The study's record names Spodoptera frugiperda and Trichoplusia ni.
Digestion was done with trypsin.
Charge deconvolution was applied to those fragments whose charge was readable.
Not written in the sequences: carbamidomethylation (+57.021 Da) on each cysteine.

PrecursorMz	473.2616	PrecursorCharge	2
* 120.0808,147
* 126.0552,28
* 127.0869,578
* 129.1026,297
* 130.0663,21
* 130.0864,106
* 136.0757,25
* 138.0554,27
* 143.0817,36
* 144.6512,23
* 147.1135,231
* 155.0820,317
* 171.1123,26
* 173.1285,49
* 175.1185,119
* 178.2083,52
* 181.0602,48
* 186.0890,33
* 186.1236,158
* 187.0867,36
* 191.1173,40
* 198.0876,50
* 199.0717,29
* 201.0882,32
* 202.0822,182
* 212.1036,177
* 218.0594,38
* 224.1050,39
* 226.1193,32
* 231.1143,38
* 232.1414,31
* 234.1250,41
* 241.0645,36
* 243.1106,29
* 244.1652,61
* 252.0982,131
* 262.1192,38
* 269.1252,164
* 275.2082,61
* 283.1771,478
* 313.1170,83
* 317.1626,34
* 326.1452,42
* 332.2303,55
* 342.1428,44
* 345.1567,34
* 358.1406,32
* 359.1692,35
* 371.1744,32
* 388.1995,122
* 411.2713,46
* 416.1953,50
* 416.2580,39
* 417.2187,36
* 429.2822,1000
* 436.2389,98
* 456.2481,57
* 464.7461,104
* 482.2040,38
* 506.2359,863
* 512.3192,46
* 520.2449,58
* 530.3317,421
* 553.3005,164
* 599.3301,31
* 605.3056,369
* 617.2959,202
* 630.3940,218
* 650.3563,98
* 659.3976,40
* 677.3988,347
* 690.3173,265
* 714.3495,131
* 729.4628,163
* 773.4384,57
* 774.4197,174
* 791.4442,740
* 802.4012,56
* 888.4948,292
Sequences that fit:
1. GPNFTPGKK, 0.99
PTMs: none
Elemental formula: C43H68N12O12
Calculated monoisotopic mass: 944.5080 Da
Mass error: +0.7 ppm
Matched intensity: 60%
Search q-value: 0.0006
Cleavage: one end was not made by the enzyme
Assignments: 120.0808 -> Imm-F, 127.0869 -> a2, 129.1026 -> y1-H2O, 130.0864 -> y1-NH3, 147.1135 -> y1, 155.0820 -> b2, 186.1236 -> internal GK, 212.1036 -> internal PN, 234.1250 -> internal NF-CO, 252.0982 -> b3-NH3, 262.1192 -> internal NF, 269.1252 -> b3, 275.2082 -> y2, 283.1771 -> internal PGK, 332.2303 -> y3, 388.1995 -> a4, 411.2713 -> y4-H2O, 416.1953 -> b4, 429.2822 -> y4, 436.2389 -> y8-NH3 2+, 464.7461 -> prec-NH3 2+, 512.3192 -> y5-H2O, 530.3317 -> y5, 677.3988 -> y6, 773.4384 -> y7-H2O, 774.4197 -> y7-NH3, 791.4442 -> y7, 888.4948 -> y8